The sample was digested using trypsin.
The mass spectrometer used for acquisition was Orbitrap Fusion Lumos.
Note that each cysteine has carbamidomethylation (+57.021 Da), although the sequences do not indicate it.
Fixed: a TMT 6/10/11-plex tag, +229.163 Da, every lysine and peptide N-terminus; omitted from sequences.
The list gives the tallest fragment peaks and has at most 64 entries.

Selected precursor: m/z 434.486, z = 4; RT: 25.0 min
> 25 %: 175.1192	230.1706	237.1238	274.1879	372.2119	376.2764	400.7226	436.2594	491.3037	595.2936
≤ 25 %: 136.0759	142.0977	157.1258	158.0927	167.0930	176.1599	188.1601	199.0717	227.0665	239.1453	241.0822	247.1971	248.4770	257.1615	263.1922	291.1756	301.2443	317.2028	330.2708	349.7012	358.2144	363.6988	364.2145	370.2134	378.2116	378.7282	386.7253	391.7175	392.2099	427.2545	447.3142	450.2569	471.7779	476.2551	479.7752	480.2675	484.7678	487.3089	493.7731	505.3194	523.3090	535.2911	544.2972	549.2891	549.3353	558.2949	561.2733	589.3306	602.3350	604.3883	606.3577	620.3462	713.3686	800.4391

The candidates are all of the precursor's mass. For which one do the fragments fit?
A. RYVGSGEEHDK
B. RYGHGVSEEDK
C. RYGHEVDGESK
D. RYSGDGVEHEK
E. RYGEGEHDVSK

Answer: B
Compare the matched b and y ions: 3 for A, 12 for B, 5 for C, 3 for D and 3 for E.

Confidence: 0.99
Annotation: 376.2764: y1 | 491.3037: y2 | 620.3462: y3 | 549.3353: b2 | 606.3577: b3 | 372.2119: b4^2+ | 248.4770: b4^3+ | 800.4391: b5 | 400.7226: b5^2+ | 450.2569: b6^2+ | 493.7731: b7^2+ | 558.2949: b8^2+ | 602.3350: y3-18 | 589.3306: b3-17 | 363.6988: b4-17^2+ | 391.7175: b5-18^2+ | 392.2099: b5-17^2+ | 484.7678: b7-18^2+ | 549.2891: b8-18^2+ | 136.0759: imm. Y | 230.1706: cleaved tag